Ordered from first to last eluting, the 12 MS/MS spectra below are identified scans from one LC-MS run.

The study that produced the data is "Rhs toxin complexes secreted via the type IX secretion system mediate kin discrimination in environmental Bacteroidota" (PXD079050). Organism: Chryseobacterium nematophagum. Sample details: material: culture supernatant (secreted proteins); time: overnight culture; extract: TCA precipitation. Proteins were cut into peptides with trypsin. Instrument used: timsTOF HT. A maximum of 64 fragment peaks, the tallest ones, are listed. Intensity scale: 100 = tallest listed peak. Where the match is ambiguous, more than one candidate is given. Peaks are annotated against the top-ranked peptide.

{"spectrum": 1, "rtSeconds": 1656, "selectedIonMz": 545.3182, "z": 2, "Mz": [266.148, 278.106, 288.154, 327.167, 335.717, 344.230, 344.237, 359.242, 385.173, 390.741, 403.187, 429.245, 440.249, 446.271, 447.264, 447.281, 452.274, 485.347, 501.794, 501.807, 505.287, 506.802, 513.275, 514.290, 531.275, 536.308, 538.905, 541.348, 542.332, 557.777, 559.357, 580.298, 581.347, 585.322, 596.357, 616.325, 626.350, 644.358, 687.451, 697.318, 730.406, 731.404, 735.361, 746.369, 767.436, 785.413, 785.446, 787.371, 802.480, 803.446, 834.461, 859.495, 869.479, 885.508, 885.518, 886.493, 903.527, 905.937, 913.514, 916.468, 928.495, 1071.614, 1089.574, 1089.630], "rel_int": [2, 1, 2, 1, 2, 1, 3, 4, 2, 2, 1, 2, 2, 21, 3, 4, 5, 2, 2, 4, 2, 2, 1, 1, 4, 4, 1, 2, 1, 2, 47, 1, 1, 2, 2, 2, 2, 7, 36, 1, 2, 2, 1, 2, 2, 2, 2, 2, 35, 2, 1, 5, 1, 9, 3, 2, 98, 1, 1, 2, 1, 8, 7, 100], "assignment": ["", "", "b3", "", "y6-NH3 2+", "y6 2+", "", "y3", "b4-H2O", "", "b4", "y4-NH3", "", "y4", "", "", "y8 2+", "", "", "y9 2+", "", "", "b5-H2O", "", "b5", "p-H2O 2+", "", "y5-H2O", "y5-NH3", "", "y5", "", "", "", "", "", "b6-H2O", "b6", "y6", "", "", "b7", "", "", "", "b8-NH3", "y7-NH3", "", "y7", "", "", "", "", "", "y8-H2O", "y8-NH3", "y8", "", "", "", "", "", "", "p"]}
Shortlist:
1. SVTDKLSAIR (near certain)
Formula: C46H84N14O16; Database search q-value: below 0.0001; Measured neutral mass: 1088.622 Da

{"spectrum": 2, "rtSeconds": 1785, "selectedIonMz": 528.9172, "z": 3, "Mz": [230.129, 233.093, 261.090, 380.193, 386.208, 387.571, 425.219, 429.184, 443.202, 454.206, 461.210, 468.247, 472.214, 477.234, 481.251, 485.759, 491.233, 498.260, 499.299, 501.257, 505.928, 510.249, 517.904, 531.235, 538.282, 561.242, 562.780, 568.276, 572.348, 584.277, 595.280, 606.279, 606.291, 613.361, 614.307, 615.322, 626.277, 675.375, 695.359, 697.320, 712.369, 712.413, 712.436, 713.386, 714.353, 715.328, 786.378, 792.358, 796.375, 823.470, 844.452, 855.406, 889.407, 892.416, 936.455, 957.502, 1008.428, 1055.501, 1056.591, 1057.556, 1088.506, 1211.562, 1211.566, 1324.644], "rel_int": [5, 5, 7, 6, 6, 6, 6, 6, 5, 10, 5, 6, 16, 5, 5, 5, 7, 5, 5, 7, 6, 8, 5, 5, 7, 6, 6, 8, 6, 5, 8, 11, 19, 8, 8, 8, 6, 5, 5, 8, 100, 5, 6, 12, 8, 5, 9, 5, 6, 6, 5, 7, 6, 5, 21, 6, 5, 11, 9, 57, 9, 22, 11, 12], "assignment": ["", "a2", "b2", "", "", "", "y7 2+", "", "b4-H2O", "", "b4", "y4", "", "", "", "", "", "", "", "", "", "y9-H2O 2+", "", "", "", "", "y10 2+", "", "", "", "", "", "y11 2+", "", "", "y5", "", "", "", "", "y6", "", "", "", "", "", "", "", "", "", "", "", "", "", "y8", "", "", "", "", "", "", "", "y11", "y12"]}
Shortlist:
1. MEISSTSHPFYTGK (near certain)
Formula: C70H105N17O23S; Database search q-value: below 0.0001; Measured neutral mass: 1583.730 Da

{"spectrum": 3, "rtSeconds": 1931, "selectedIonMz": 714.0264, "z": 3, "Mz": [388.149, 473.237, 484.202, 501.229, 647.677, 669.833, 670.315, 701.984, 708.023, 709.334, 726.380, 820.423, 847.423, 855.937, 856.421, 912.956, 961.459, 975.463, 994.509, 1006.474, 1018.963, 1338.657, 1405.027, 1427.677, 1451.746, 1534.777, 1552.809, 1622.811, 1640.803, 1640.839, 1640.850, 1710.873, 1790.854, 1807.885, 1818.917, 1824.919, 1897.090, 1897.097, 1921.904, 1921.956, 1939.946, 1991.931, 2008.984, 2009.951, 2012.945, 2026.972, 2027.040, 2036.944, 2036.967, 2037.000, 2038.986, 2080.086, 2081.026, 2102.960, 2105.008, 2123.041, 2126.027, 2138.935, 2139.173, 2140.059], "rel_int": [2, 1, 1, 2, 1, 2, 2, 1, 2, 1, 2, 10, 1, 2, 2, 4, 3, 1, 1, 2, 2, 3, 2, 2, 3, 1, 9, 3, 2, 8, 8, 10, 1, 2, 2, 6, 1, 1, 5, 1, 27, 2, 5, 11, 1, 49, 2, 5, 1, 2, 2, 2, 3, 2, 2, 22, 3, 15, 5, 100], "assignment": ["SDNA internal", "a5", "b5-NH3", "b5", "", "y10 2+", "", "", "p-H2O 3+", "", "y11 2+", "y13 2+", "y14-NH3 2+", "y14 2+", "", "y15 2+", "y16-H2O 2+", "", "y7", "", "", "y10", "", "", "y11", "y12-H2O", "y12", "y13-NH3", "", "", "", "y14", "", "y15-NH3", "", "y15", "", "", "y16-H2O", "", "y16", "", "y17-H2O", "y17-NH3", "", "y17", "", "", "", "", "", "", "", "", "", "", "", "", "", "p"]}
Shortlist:
1. ISDNASTLSKEYEEELRR (near certain)
Formula: C89H146N26O35; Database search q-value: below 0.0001; Measured neutral mass: 2139.057 Da

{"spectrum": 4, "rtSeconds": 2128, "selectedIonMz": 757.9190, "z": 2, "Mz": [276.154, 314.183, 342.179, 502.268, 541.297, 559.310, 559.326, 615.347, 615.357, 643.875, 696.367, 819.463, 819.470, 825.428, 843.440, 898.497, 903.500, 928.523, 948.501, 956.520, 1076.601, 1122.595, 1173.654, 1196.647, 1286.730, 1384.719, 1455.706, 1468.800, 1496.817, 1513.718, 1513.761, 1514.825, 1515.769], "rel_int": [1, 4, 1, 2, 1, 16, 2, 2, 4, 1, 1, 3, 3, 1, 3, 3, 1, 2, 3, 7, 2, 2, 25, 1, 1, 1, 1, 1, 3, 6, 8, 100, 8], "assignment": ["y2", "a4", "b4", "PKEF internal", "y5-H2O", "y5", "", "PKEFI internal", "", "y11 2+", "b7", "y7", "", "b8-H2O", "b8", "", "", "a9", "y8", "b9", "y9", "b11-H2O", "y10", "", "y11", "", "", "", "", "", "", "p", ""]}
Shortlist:
1. GGNIPKEFIPSVEK (near certain)
Formula: C69H111N17O21; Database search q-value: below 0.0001; Measured neutral mass: 1513.823 Da

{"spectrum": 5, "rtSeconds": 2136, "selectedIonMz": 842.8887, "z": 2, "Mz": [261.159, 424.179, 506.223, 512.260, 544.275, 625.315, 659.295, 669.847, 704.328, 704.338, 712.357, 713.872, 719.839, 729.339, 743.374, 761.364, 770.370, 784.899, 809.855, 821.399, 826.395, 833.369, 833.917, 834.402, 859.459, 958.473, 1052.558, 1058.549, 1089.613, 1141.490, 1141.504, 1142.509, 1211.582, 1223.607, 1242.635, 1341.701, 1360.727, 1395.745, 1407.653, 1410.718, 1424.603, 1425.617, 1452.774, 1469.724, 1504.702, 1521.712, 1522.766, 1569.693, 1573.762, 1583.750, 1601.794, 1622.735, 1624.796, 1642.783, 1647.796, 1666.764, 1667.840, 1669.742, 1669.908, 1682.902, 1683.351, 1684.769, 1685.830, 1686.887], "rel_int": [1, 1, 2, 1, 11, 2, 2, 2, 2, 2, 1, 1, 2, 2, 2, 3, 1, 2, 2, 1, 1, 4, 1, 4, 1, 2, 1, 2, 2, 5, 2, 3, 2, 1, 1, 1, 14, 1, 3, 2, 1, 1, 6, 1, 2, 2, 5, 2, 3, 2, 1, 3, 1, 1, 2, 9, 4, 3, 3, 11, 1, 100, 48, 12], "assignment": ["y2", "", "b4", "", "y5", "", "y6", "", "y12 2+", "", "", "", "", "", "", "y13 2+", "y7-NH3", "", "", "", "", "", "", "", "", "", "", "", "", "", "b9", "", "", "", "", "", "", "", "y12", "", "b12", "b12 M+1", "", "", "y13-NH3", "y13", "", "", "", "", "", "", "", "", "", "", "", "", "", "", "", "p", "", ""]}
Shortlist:
1. YNLDMNFKDPADNK (very likely)
Formula: C73H109N19O25S; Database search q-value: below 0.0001; Measured neutral mass: 1683.763 Da

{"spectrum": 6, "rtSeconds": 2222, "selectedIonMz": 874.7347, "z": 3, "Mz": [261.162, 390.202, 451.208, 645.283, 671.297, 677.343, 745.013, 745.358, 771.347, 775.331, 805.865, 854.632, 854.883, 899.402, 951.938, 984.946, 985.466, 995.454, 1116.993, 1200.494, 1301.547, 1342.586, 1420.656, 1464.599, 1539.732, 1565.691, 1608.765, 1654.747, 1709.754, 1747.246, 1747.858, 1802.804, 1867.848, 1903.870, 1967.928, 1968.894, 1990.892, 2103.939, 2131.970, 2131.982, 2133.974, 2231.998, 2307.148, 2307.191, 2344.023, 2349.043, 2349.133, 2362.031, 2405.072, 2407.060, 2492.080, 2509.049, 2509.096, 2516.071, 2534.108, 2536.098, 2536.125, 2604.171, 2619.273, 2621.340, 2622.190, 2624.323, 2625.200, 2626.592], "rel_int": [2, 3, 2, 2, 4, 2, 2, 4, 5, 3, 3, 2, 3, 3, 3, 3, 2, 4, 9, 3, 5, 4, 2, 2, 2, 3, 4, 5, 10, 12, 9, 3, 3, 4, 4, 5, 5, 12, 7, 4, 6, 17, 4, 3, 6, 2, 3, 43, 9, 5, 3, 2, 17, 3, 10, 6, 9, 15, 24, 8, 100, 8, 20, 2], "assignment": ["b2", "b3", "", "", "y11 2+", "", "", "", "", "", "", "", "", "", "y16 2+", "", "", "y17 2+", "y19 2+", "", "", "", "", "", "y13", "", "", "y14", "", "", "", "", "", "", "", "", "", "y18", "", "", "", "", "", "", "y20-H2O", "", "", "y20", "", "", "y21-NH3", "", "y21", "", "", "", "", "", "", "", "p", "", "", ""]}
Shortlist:
1. IFEENSTFDVVHYDSDKSYNGR (very likely)
Formula: C115H164N30O41; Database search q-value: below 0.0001; Measured neutral mass: 2621.182 Da

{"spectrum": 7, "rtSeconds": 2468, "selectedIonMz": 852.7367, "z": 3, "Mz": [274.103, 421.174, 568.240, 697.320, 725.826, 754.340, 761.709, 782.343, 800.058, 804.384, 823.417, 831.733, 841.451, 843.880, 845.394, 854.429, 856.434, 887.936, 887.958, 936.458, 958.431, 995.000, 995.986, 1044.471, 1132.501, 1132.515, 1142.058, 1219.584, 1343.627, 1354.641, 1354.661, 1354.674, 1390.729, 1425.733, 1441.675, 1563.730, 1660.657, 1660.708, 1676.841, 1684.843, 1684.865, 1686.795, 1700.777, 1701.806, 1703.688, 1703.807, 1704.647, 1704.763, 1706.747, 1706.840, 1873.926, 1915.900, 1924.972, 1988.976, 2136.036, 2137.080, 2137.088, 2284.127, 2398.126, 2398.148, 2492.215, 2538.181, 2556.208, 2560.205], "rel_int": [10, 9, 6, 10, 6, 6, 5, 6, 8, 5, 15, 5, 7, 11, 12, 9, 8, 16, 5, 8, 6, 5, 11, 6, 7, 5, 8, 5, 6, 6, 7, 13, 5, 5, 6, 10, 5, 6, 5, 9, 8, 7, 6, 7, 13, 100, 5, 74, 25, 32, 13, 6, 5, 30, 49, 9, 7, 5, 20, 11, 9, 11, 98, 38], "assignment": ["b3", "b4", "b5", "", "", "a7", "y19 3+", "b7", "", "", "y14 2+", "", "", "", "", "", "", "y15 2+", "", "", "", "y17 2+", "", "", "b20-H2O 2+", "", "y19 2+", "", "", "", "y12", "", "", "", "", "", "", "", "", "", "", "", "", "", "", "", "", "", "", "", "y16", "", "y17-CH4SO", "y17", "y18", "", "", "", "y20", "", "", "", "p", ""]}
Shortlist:
1. SADFFDVEKYPSM[Oxidation]EFNSASIKK (very likely)
Formula: C115H170N26O38S; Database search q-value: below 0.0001; Measured neutral mass: 2555.188 Da

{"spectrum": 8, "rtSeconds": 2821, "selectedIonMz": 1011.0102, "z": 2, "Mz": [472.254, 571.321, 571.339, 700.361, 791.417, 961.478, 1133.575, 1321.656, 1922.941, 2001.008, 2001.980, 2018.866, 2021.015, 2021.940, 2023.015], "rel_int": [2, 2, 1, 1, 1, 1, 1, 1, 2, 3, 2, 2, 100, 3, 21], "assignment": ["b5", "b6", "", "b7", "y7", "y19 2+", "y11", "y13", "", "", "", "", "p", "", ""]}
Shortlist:
1. VPGFAVETSGGEVGNNLFAR (very likely)
Formula: C89H137N25O29; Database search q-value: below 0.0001; Measured neutral mass: 2020.006 Da

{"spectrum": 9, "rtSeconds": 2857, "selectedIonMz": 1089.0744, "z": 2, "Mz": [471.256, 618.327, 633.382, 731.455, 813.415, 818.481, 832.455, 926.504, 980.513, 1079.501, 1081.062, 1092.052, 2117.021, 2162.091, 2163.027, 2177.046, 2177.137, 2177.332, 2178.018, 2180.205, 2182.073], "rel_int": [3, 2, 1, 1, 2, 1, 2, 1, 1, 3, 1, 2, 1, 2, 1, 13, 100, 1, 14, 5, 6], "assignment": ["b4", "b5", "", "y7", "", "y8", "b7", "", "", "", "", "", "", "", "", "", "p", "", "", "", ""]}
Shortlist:
1. NDKLFTLFGGEHSVSIGSIR (very likely)
Formula: C97H153N27O30; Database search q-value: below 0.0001; Measured neutral mass: 2176.134 Da

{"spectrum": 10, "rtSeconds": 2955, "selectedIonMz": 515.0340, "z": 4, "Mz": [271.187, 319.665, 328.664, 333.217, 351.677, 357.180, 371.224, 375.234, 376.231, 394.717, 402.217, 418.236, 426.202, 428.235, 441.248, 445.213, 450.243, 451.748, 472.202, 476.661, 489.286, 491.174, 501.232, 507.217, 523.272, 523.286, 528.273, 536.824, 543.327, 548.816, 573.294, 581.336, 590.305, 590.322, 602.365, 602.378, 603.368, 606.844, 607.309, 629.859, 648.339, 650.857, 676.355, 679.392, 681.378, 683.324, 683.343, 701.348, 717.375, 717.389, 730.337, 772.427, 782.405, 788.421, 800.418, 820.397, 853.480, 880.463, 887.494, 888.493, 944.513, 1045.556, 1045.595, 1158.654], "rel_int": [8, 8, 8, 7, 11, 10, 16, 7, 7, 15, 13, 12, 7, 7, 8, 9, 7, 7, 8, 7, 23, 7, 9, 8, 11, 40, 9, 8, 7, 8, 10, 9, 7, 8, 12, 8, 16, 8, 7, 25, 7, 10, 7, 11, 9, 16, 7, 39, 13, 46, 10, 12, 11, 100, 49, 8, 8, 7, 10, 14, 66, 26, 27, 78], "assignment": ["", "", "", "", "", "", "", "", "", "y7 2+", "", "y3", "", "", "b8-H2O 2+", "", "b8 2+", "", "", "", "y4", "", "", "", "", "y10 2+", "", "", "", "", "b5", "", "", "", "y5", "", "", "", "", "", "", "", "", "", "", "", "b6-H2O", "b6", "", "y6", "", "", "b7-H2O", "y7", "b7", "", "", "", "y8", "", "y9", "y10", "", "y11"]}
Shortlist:
1. SKDIEQVVITGVADIAKDR (near certain)
Formula: C88H153N25O31; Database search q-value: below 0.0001; Measured neutral mass: 2056.107 Da

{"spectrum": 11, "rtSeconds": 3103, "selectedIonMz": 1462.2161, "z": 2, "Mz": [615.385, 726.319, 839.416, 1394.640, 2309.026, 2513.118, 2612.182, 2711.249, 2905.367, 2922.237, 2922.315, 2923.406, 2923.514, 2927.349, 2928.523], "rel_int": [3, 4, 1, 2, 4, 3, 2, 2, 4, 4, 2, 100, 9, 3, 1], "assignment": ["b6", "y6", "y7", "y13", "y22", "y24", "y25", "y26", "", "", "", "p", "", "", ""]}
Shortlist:
1. LVVVGFPANNFGGQEPGSNAEIGSFC[Carbamidomethyl]QK (very likely)
Formula: C129H195N35O41S; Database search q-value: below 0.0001; Measured neutral mass: 2922.418 Da

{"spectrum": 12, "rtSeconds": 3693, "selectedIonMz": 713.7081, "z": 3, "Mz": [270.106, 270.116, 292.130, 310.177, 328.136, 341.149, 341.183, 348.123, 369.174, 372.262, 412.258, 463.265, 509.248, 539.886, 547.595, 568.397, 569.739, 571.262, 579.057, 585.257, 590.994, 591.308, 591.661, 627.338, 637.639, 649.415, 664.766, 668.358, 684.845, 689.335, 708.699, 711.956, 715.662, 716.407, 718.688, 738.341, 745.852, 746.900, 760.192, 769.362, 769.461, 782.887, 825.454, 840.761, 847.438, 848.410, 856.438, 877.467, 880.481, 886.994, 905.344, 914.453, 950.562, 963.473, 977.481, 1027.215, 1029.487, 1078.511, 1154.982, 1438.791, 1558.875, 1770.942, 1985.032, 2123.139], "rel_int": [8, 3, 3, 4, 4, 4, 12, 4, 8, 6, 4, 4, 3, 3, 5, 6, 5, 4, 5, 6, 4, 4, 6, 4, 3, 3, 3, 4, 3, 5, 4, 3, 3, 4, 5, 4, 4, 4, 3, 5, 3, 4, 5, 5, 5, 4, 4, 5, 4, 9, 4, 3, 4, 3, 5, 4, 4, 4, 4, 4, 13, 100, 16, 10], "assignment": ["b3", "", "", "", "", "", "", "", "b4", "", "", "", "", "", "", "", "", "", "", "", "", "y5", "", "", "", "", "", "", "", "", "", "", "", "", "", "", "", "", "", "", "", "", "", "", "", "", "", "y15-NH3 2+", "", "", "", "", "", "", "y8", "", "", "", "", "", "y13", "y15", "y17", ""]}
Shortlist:
1. GPDVPDILEILEKEESISR (very likely)
Formula: C93H155N23O34; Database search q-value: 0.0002; Measured neutral mass: 2138.102 Da